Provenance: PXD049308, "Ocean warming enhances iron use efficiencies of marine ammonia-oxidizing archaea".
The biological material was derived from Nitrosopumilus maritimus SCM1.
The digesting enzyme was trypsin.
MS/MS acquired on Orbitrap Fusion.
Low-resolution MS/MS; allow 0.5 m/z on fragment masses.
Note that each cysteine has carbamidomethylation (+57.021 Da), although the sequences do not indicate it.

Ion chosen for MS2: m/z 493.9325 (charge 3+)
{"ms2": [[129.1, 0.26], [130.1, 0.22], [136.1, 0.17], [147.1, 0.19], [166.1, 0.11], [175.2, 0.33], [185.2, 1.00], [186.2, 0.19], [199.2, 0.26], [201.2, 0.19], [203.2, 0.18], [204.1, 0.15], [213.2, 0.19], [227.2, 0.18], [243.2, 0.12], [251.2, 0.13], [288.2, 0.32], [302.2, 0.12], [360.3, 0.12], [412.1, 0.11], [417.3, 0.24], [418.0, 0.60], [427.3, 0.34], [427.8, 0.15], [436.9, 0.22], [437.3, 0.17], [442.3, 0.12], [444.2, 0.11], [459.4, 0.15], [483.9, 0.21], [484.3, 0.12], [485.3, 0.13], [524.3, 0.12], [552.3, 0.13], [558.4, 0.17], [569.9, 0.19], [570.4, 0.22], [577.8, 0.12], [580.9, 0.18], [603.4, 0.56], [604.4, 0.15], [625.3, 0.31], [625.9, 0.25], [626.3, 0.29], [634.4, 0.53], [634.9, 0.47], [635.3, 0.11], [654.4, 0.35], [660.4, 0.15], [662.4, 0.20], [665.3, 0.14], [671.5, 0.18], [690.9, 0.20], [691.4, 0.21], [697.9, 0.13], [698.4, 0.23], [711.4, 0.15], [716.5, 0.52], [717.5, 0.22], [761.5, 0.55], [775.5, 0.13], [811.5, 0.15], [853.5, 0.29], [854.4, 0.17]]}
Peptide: VIEGDIHLADELR 99%
Elemental formula: C64H106N18O22 | Theoretical neutral mass: 1478.7729 Da | Intensity explained: 37% | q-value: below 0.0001 | Species: Nitrosopumilus maritimus | Neutral mass: 1478.776 Da
Annotated peaks: 175.2 y1 | 288.2 y2 | 417.3 y3 | 603.4 y5 | 716.5 y6 | 853.5 y7 | 427.3 y7^2 | 483.9 y8^2 | 569.9 y10^2 | 634.4 y11^2 | 690.9 y12^2 | 213.2 b2 | 185.2 a2 | 604.4 y5 M+1 | 717.5 y6 M+1 | 854.4 y7 M+1